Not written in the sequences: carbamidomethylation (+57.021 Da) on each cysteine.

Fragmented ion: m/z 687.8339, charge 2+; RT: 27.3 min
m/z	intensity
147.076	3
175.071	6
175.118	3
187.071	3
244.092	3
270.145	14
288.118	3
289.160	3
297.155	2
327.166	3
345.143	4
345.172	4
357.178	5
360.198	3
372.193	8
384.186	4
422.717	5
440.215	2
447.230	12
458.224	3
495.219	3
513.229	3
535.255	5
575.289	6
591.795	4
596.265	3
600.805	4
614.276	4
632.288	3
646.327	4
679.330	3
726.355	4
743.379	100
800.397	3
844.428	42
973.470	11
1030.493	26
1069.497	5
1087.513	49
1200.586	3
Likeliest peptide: SSLGGETPAQSANR
Confidence: 99%
Formula: C54H91N19O23
Precursor error: -0.2 ppm
Intensity explained: 92%
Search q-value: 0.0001
Precursor neutral mass: 1373.653 Da
Residues the ladder does not order: none
Assigned peaks:
a2 147.076
b2 175.071
y1 175.118
internal-GE 187.071
internal-GGE 244.092
b3-H2O 270.145
internal-GET 288.118
y2 289.160
internal-PAQ 297.155
b4-H2O 327.166
internal-LGGE 357.178
y3 360.198
y7^2 372.193
b5-H2O 384.186
y8^2 422.717
y4 447.230
b6-H2O 513.229
y11-H2O^2 535.255
y5 575.289
y12-H2O^2 591.795
y12^2 600.805
b7-H2O 614.276
b7 632.288
y6 646.327
y7-NH3 726.355
y7 743.379
y8 844.428
y9 973.470
y10 1030.493
y11 1087.513
y12 1200.586

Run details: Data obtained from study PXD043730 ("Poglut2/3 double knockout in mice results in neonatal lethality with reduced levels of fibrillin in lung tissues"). Taxonomy: Mus musculus. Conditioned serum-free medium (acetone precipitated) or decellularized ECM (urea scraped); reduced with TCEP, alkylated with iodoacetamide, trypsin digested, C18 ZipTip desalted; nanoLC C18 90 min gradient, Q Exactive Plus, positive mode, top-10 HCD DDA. The digestion used trypsin. These are HCD spectra.